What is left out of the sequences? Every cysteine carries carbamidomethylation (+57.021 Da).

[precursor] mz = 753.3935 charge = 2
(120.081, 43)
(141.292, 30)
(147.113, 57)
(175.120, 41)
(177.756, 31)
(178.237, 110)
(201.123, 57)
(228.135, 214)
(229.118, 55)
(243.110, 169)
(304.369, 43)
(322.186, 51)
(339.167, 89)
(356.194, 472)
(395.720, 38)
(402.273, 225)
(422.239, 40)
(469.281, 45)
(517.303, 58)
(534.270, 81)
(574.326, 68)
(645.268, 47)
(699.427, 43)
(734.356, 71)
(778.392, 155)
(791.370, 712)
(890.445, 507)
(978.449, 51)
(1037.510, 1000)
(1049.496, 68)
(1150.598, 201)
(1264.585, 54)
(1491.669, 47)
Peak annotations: {"y1 +K": 147.113, "y4 +GVV": 402.273, "y5 +N[+0.9840]": 517.303, "y6 +G": 574.326, "y7 +C": 734.356, "y8 +G": 791.370, "y9 +V": 890.445, "y10 +F": 1037.510, "y11 +I": 1150.598, "b2 +LN": 228.135, "b3 +Q": 356.194, "b4 +I": 469.281, "b3-NH3": 339.167, "int(NQ)": 243.110, "Imm-F": 120.081}
Proposed peptides:
#1 LNQIFVGCGN[+0.9840]GVVK | high, 99%
PTMs: deamidation on N10; Error: +1.1 ppm; Cleavages seen: 10 of 13; Precursor neutral mass: 1504.772 Da

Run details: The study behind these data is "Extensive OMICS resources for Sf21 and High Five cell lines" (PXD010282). The study covers Spodoptera frugiperda and Trichoplusia ni. Sample conditions: strain: High Five; material: cells; extract: tryptic peptides, high pH reversed-phase prefractionated; method: MaxQuant Andromeda peak list, HCD FTMS. Digestion: trypsin. Fragment m/z values are singly charged equivalents where a charge could be assigned, and as recorded otherwise.